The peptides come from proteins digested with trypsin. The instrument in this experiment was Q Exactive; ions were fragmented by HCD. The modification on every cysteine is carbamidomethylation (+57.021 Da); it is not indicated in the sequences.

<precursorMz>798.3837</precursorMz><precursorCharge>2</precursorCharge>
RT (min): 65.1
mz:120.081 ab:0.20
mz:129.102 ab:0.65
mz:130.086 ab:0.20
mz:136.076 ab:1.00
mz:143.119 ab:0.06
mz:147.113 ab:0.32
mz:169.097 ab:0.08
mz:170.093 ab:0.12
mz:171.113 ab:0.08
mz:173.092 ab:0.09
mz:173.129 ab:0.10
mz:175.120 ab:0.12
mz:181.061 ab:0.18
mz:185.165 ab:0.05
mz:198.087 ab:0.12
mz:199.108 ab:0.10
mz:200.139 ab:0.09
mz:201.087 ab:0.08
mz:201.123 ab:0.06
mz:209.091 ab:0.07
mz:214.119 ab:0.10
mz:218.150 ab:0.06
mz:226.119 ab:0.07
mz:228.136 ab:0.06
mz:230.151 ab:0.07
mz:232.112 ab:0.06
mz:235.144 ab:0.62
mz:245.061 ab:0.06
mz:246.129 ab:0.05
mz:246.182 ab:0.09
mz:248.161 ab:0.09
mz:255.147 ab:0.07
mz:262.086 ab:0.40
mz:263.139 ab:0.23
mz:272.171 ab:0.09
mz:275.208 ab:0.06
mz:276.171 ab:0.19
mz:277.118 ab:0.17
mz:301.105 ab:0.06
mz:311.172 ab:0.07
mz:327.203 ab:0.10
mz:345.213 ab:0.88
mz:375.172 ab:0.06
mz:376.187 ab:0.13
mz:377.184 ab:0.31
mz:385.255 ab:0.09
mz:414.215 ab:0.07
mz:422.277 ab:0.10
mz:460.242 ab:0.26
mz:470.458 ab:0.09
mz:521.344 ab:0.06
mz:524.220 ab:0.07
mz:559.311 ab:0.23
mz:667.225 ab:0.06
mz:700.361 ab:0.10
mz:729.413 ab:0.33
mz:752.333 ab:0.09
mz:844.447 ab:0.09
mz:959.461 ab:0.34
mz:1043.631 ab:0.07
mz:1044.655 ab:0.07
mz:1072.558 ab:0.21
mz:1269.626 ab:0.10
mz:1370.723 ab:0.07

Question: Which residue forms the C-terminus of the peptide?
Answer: Lysine (K)

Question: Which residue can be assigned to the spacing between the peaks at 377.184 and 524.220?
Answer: Observed 147.036, residue mass 147.035, matched to methionine (M) with oxidation.

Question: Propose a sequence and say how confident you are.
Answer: YVNM[Oxidation]IDN[Deamidated]GIVDPTK, very high

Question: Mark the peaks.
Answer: y(1)+ (147.113); y(2)+ (248.161); y(3)+ (345.213); y(4)+ (460.242); y(5)+ (559.311); y(7)+ (729.413); y(8)+ (844.447); y(9)+ (959.461); y(10)+ (1072.558); b(2)+ (263.139); b(3)+ (377.184); b(4)+ (524.220); b(6)+ (752.333); y(1)-H2O+ (129.102); y(1)-NH3+ (130.086); y(2)-H2O+ (230.151); y(3)-H2O+ (327.203); y(8)-NH3++ (414.215); a(2)+ (235.144); GI-CO internal (143.119); GI internal (171.113); PT internal (199.108); VN internal (214.119); NM[Oxidation] internal (262.086); NM[Oxidation]I internal (375.172); imm Y (136.076)

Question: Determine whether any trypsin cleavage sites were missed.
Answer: No site was missed.

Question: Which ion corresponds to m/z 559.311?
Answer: m/z 559.311, ion y(5)+, the last 5 residues (VDPTK), charge 1+.

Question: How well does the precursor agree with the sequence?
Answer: Calculated m/z 798.3847 implies an error of -1.3 ppm.

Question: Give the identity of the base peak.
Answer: m/z 136.076 corresponds to imm Y, i.e. the immonium ion of tyrosine.